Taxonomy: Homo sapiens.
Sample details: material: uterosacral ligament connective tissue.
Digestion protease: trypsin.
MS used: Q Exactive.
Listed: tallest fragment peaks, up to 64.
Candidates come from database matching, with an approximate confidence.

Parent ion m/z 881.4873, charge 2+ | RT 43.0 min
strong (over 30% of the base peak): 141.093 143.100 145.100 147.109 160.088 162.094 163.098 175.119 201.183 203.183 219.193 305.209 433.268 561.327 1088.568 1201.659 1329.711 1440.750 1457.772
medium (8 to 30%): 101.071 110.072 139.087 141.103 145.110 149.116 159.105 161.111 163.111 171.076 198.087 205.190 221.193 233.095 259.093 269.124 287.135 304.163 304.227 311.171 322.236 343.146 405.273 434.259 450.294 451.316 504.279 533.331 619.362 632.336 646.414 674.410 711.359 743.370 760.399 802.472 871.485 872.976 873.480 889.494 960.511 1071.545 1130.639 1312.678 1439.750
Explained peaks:
433.268: b(1)
175.119: y(1)
561.327: b(2)
1201.659: y(10)
1088.568: y(9)
1329.711: y(11)
960.511: y(8)
674.410: b(3)
873.480: y(7)
760.399: y(6)
405.273: a(1)
101.071: imm(Q)
1071.545: y(9)-NH3
802.472: b(4)
632.336: y(5)
533.331: a(2)
1312.678: y(11)-NH3
872.976: precursor-NH3++
504.279: y(4)
889.494: b(5)
646.414: a(3)
304.163: y(2)
287.135: y(2)-NH3
1130.639: b(7)
743.370: y(6)-NH3
871.485: b(5)-H2O
Peptide matches:
1. (+304.21)-QQIQSIQQSIER, probability 0.99
Modified residues: an iTRAQ 8-plex tag on the N-terminus | Theoretical neutral mass: 1760.9688 Da | Precursor error: -4.9 ppm | Protein match: NHP2-like protein 1 (SNU13, P55769) | Protein positions: 114-125 | Species: Homo sapiens | Residues whose order the peaks leave open: S9-I10